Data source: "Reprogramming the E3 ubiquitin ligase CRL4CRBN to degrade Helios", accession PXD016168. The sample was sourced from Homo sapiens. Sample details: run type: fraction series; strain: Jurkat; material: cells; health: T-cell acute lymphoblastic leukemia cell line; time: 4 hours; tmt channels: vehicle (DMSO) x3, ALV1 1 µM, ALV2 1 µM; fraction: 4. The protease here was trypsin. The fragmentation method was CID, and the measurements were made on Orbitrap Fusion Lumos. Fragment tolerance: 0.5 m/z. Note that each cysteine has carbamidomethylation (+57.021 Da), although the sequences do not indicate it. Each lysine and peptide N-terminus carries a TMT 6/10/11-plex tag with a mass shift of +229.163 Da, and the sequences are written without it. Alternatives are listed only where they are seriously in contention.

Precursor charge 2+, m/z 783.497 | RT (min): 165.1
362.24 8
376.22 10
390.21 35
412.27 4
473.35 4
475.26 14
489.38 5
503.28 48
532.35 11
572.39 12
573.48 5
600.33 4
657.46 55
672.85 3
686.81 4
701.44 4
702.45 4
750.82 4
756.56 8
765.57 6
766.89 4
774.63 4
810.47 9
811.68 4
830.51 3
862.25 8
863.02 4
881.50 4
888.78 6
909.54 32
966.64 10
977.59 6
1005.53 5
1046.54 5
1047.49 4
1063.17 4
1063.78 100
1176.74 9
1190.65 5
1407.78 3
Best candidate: CLPPLVPAIK 0.99
Modified residues: only the fixed ones
Formula: C68[13C]8H130N14[15N]2O16S
Intensity explained: 80%
Protein: Stalled ribosome sensor GCN1 (GCN1, Q92616)
Location: 1362-1371
Organism: Homo sapiens
Precursor neutral mass: 1564.979 Da
Termini: one end was not made by the enzyme
Order not fixed by the main ion series: P4-L5, P7-A8
Marked peaks: 376.22 (y1 +K); 489.38 (y2 +I); 657.46 (y4 +PA); 756.56 (y5 +V); 966.64 (y7 +PL); 1063.78 (y8 +P); 532.35 (y8(2+)); 1176.74 (y9 +L); 390.21 (b1 +C); 503.28 (b2 +L); 600.33 (b3 +P); 810.47 (b5 +PL); 909.54 (b6 +V); 1190.65 (b9 +PAI); 362.24 (a1); 475.26 (a2); 572.39 (a3); 881.50 (a6); 774.63 (precursor-H2O(2+))